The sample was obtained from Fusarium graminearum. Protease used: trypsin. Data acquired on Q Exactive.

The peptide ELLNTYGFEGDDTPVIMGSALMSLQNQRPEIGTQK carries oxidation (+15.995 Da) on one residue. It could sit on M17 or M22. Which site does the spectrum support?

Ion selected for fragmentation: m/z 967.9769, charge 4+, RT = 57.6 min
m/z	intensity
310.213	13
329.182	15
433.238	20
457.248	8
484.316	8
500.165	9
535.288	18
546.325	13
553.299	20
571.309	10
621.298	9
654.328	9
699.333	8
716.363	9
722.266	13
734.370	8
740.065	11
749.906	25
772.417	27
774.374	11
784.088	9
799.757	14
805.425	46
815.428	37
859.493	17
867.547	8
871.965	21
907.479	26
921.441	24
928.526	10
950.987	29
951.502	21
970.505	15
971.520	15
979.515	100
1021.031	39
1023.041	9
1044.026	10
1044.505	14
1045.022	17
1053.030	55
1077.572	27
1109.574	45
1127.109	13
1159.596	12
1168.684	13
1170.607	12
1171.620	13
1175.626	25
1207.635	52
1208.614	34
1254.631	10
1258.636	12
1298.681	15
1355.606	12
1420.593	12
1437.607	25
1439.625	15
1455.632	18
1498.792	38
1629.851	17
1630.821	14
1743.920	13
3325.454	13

Site = M17; peptide = ELLNTYGFEGDDTPVIM[Oxidation]GSALMSLQNQRPEIGTQK. The signal assigned to y14^2 at 815.428, y17^2 at 950.987 and y18^2 at 979.515 is compatible with M17 and not with M22.

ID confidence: confident, 99%
Ion assignments: internal PVI 310.213; y6-H2O^2 329.182; y4 433.238; internal PVIM[Oxidation] 457.248; y5 546.325; b5-H2O 553.299; b5 571.309; b6-H2O 716.363; b6 734.370; y13^2 749.906; y7 772.417; b7-NH3 774.374; y22^3 805.425; y14^2 815.428; y15^2 871.965; y16^2 907.479; b8-NH3 921.441; y8 928.526; y17^2 950.987; y18-H2O^2 970.505; y18^2 979.515; y19-CH4SO^2 1021.031; y19-H2O^2 1044.026; y19-NH3^2 1044.505; y19^2 1053.030; y20-CH4SO^2 1077.572; y20^2 1109.574; y10 1170.607; y10 13C 1171.620; y22-CH4SO^2 1175.626; y22^2 1207.635; y11 1298.681; b13-H2O 1437.607; b13 1455.632; y13 1498.792; y14 1629.851